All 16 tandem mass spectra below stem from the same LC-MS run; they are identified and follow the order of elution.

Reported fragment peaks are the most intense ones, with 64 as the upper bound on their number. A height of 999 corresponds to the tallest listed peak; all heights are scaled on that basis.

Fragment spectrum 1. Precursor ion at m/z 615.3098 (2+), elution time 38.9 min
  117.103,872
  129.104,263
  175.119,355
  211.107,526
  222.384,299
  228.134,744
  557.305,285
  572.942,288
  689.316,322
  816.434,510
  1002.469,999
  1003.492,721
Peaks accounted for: y1 +R 175.12, y8 816.43, y10 +GE 1002.47, b2 +VQ 228.13, b2-NH3 211.11
Proposed peptides: {"VQGEGAAEEIAR": "90%"}
Calculated mass: 1228.6048 Da | Error: +0.2 ppm | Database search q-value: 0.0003

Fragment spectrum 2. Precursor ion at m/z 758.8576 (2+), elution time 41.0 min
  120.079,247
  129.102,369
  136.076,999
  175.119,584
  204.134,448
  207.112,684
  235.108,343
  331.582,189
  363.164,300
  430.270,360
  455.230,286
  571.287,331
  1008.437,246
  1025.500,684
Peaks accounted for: y2 +GK 204.13, y5 +GFY 571.29, y9 1025.50, b2 +AY 235.11, b3 +Q 363.16, y1-H2O 129.10, a2 207.11, Imm-F 120.08, Imm-Y 136.08
Proposed peptides: {"AYQEPNKDGFYGK": "90%"}
Calculated mass: 1515.6994 Da | Error: +0.8 ppm | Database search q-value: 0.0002

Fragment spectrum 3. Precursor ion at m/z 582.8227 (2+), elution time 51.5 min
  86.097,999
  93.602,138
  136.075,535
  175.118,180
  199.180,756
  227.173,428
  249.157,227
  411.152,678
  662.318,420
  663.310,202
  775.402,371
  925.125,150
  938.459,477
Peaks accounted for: y1 +R 175.12, y6 662.32, y7 +L 775.40, y8 +Y 938.46, b2 +IL 227.17, a2 199.18, Imm-L/I 86.10, Imm-Y 136.08
Proposed peptides: {"ILYLTNANSR": "90%"}
Calculated mass: 1163.6299 Da | Error: +0.8 ppm | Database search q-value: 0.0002

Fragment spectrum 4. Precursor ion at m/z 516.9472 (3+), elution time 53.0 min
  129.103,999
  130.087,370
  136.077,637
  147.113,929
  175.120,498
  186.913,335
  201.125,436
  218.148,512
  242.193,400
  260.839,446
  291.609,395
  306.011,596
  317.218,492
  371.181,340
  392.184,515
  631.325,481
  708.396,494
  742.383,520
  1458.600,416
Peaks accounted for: y1 +K 147.11, y2 +A 218.15, y3 +V 317.22, y6 +DYI 708.40, b6 742.38, y1-H2O 129.10, y1-NH3 130.09, y2-NH3 201.13, internal DYI 392.18, Imm-Y 136.08
Proposed peptides: {"KLDQEQVDYIVAK": "90%"}
Calculated mass: 1547.8195 Da | Error: +0.2 ppm | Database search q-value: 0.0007

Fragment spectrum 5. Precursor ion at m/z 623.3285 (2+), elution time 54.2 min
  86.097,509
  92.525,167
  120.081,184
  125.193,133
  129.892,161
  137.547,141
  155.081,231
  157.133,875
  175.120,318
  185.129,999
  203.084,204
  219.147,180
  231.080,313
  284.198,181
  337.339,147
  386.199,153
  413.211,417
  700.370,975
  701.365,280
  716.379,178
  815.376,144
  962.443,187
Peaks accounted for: y6 700.37, y7 +D 815.38, y8 +F 962.44, b2 +AL 185.13, b3 +V 284.20, y3-H2O 386.20, a2 157.13, Imm-L/I 86.10, Imm-F 120.08
Proposed peptides: {"ALVFDPQAQEK": "90%"}
Calculated mass: 1244.6401 Da | Error: +1.9 ppm | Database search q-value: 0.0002

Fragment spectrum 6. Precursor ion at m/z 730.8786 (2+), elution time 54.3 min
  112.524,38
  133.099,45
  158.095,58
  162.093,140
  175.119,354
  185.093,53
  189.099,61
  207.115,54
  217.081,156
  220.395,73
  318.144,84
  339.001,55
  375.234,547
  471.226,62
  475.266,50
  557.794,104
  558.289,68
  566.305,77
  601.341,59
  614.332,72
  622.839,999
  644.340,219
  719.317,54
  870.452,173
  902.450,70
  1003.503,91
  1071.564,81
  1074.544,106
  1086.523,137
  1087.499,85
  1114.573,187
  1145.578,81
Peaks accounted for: y1 +R 175.12, y3 +TV 375.23, y6 +PGD 644.34, y10++ 566.31, y11++ +I 622.84, b2 +TD 217.08, b10 1086.52, y1-NH3 158.10, y10-NH3 1114.57, y10-NH3++ 557.79, y11-NH3++ 614.33, internal PS 185.09
Proposed peptides: {"TDIPSFRPGDTVR": "90%"}
Calculated mass: 1459.7419 Da | Error: +0.5 ppm | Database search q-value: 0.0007

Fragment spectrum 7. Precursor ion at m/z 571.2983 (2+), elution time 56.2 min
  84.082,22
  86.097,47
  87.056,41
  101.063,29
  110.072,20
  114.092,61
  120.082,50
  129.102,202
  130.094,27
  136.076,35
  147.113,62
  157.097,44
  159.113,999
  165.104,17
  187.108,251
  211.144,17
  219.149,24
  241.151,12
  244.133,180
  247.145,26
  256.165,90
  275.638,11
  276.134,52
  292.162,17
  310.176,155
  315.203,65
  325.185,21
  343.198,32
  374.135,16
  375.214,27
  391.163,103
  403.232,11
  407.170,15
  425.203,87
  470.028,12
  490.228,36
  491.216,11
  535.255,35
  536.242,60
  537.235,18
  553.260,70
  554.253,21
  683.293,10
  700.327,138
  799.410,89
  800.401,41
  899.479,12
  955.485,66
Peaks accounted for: y1 +K 147.11, y2 +Y 310.18, y3 +D 425.20, y4 +Q 553.26, y5 +F 700.33, y6 +V 799.41, y8 +GV 955.49, b2 +SV 187.11, b3 +G 244.13, b4 +V 343.20, y1-H2O 129.10, y4-H2O 535.26, y4-NH3 536.24, y5-NH3 683.29, b4-H2O 325.19, a2 159.11, a4 315.20, internal VG 157.10, internal VF-CO 219.15, internal VF 247.15, internal VGV 256.17, internal FQ 276.13, internal FQD 391.16, internal GVVF 403.23, internal VFQD 490.23, Imm-K-NH3 84.08, Imm-F 120.08, Imm-Y 136.08
Proposed peptides: {"SVGVVFQDYK": "99%"}
Calculated mass: 1140.5815 Da | Error: +0.5 ppm | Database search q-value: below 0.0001

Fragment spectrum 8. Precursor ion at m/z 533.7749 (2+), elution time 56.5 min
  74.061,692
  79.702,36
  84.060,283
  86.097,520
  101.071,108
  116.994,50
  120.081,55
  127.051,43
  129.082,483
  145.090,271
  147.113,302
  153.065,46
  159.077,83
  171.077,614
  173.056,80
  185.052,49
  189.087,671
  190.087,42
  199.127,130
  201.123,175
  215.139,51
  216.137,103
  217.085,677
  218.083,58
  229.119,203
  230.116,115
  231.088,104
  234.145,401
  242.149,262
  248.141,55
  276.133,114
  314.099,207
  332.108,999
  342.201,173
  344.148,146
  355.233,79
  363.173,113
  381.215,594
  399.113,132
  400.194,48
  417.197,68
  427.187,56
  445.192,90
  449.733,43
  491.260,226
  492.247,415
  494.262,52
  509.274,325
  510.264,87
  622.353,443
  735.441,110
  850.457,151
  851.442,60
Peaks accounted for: y1 +K 147.11, y2 +S 234.15, y3 +F 381.22, y4 +Q 509.27, y5 +I 622.35, y6 +L 735.44, y7 +D 850.46, b2 +TD 217.09, b3 +D 332.11, b4 +L 445.19, y2-H2O 216.14, y4-H2O 491.26, y4-NH3 492.25, b3-H2O 314.10, b4-H2O 427.19, a1 74.06, a2 189.09, a4 417.20, internal DL-CO 201.12, internal DL 229.12, internal IQ 242.15, internal QF-CO 248.14, internal QF 276.13, internal DLI 342.20, internal DDL 344.15, internal LIQ 355.23, Imm-L/I 86.10, Imm-Q 101.07, Imm-F 120.08
Proposed peptides: {"TDDLIQFSK": "99%"}
Calculated mass: 1065.5342 Da | Error: +0.9 ppm | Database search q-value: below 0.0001

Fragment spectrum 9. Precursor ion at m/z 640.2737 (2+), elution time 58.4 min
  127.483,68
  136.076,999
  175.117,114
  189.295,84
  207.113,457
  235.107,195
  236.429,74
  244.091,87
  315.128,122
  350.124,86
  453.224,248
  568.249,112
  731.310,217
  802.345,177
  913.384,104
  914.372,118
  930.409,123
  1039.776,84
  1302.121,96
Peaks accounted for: y1 +R 175.12, y3 +FM 453.22, y4 +D 568.25, y5 +Y 731.31, y6 +A 802.35, y7 +Q 930.41, b2 +YA 235.11, y7-NH3 913.38, a2 207.11, internal DQ 244.09, internal ADQ 315.13, Imm-Y 136.08
Proposed peptides: {"YADQAYDFMR": "99%"}
Calculated mass: 1278.5339 Da | Error: -0.8 ppm | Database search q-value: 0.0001

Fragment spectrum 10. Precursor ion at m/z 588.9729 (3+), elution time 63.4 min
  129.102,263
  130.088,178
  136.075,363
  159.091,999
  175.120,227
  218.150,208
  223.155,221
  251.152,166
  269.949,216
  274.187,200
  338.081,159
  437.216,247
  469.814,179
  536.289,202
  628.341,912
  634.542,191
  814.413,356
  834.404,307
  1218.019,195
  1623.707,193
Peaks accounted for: y1 +R 175.12, y2 +V 274.19, y5 +PQE 628.34, y6 +W 814.41, b2 +HI 251.15, b4 +GE 437.22, b5 +V 536.29, b8-H2O 834.40, a2 223.16, Imm-W 159.09
Proposed peptides: {"HIGEVQTSVWPQEVR": "99%"}
Calculated mass: 1763.8955 Da | Error: +0.8 ppm | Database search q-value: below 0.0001

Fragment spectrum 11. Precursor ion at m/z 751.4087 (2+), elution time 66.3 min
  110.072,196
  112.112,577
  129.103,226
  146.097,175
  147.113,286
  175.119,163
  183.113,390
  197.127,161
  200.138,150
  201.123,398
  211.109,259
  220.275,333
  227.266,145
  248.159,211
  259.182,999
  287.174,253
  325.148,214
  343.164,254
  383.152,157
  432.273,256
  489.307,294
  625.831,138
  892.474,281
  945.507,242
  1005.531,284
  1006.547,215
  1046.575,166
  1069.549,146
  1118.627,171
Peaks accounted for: y1 +K 147.11, y2 +T 248.16, y4 +AL 432.27, y9 945.51, y10 +T 1046.58, b3 +EVN 343.16, y1-H2O 129.10, b2-H2O 211.11, b3-H2O 325.15, a2 201.12
Proposed peptides: {"EVNLTGEEVVALTK": "90%"}
Calculated mass: 1500.8035 Da | Error: -0.5 ppm | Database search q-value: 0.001

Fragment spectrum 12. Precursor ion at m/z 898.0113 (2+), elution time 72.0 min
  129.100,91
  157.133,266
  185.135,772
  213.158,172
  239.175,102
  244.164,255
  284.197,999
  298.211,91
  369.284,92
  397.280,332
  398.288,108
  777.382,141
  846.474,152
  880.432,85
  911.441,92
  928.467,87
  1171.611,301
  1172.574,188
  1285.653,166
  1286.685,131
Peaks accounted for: y2 +PK 244.16, y8 846.47, y11 +PNN 1171.61, y12 +N 1285.65, b3 +AIV 284.20, b4 +L 397.28, y1-H2O 129.10, a2 157.13, a4 369.28, internal IV 213.16
Proposed peptides: {"AIVLINPNNPTGALYPK": "90%"}
Calculated mass: 1794.0040 Da | Error: +2.3 ppm | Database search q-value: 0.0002

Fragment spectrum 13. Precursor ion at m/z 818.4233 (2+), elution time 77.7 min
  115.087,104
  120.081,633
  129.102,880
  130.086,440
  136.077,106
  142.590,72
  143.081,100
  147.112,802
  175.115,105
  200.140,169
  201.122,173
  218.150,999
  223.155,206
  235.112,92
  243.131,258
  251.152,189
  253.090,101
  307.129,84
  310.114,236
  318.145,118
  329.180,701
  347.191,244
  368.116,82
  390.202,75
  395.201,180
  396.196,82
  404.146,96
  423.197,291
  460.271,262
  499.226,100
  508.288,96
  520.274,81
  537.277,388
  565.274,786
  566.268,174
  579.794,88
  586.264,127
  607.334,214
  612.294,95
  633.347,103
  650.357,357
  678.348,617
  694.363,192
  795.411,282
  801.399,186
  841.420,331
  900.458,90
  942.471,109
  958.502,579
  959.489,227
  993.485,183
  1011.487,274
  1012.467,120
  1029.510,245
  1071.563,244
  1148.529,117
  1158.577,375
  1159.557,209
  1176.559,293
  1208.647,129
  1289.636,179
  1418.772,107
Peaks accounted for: y1 +K 147.11, y2 +A 218.15, y3 +E 347.19, y4 +L 460.27, y5 +F 607.33, y6 +S 694.36, y7 +T 795.41, y8 +Y 958.50, y9 +I 1071.56, y10 +H 1208.65, b2 +AA 143.08, b6 565.27, b7 +I 678.35, b8 +Y 841.42, b9 +T 942.47, b10 +S 1029.51, b11 +F 1176.56, b12 +L 1289.64, y1-H2O 129.10, y1-NH3 130.09, y2-H2O 200.14, y2-NH3 201.12, y3-H2O 329.18, b10-H2O 1011.49, b11-H2O 1158.58, b11-H2O++ 579.79, a2 115.09, a6 537.28, a7 650.36, internal LE 243.13, internal DH 253.09, internal GDH 310.11, internal FLE 390.20, internal LGDH 423.20, Imm-F 120.08, Imm-Y 136.08
Proposed peptides: {"AALGDHIYTSFLEAK": "99%"}
Calculated mass: 1634.8304 Da | Error: +1.0 ppm | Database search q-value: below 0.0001

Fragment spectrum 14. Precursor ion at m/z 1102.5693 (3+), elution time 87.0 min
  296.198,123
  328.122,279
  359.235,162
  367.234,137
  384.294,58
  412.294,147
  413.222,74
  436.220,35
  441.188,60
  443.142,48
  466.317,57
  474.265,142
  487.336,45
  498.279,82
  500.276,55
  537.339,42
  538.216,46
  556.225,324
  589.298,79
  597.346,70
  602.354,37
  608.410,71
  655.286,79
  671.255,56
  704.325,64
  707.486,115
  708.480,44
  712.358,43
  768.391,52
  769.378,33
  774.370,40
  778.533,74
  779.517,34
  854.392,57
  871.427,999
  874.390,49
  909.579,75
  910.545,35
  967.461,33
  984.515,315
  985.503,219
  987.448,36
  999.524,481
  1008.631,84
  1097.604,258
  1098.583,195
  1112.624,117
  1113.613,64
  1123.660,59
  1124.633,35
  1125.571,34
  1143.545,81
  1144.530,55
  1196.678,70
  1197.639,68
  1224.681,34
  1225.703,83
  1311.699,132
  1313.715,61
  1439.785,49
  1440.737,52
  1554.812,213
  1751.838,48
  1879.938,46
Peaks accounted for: y3 +AIR 359.24, y4 +D 474.27, y5 +D 589.30, y7 +AN 774.37, y8 +P 871.43, y8++ 436.22, y9 +I 984.52, y10 +I 1097.60, y11 +V 1196.68, y12 +D 1311.70, b4 412.29, b6 +PV 608.41, b7 +V 707.49, b8 +A 778.53, b10 +MV 1008.63, b11 +D 1123.66, b12 +T 1224.68, b14 +NT 1439.79, b15 +D 1554.81, y8-NH3 854.39, b6-NH3++ 296.20, internal GIPV 367.23, internal DPDD 443.14, internal PVVAM 498.28, internal PDDID 556.23, internal PVVAMV 597.35
Proposed peptides: {"KLGIPVVAMVDTNTDPDDIDVIIPANDDAIR": "99%"}
Calculated mass: 3304.6861 Da | Error: -0.0 ppm | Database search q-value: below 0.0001

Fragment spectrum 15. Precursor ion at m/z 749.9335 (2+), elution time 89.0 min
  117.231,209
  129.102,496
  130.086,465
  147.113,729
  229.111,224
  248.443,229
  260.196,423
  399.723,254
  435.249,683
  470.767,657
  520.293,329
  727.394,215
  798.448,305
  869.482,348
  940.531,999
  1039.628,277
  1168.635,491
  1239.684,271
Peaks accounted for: y1 +K 147.11, y2 +L 260.20, b8 798.45, b8++ 399.72, b9 +A 869.48, b9++ 435.25, b10 +A 940.53, b10++ 470.77, b11++ +V 520.29, b12 +E 1168.64, b13 +A 1239.68, y1-H2O 129.10, y1-NH3 130.09
Proposed peptides: {"RGIETAVAAAVEALK": "99%"}
Calculated mass: 1497.8515 Da | Error: +0.6 ppm | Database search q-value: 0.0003

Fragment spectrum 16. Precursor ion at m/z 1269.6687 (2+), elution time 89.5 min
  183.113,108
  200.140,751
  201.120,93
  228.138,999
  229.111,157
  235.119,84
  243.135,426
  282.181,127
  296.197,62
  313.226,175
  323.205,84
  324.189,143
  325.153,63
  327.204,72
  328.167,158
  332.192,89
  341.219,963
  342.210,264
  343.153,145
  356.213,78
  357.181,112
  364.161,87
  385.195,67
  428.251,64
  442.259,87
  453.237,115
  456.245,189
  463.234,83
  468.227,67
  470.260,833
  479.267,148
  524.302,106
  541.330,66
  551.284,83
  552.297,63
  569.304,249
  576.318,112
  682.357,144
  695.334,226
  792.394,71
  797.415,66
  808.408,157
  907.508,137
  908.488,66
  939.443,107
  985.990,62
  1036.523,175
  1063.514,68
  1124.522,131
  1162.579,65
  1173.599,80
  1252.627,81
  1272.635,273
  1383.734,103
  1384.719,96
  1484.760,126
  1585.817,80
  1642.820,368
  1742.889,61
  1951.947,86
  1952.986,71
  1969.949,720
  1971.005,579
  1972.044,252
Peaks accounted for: y4 332.19, y5 +F 479.27, y7 +SE 695.33, y8 +L 808.41, y10 +EV 1036.52, y11 +H 1173.60, y13 +IP 1383.73, y14 +T 1484.76, y15 +T 1585.82, y16 +G 1642.82, b2 +NL 228.14, b3 +I 341.22, b4 +E 470.26, b7 +VPM 797.42, y2-NH3 201.12, y12-H2O 1252.63, y19-NH3 1952.99, b3-H2O 323.21, b3-NH3 324.19, b4-NH3 453.24, b5-NH3 552.30, a2 200.14, a3 313.23, internal PH 235.12, internal IE 243.14, internal VPM 328.17, internal PHE 364.16
Proposed peptides: {"NLIEVPMVGTTIPHEVLSEFGGAK": "99%"}
Calculated mass: 2537.3200 Da | Error: +1.1 ppm | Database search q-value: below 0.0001

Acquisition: The biological material was derived from Streptococcus pneumoniae TIGR4. The study checks for ribosomal protein bL27 and its N-terminal processing in purified 70S ribosomes of Streptococcus pneumoniae. Ribosomes from wild-type TIGR4 are compared with those from a TIGR4 mutant lacking the Prp protease, one run each. Recorded for this sample: strain: TIGR4; material: purified 70S ribosome; extract: in-gel trypsin digest, three gel slices. Digestion: trypsin. Instrument of acquisition: Q Exactive HF.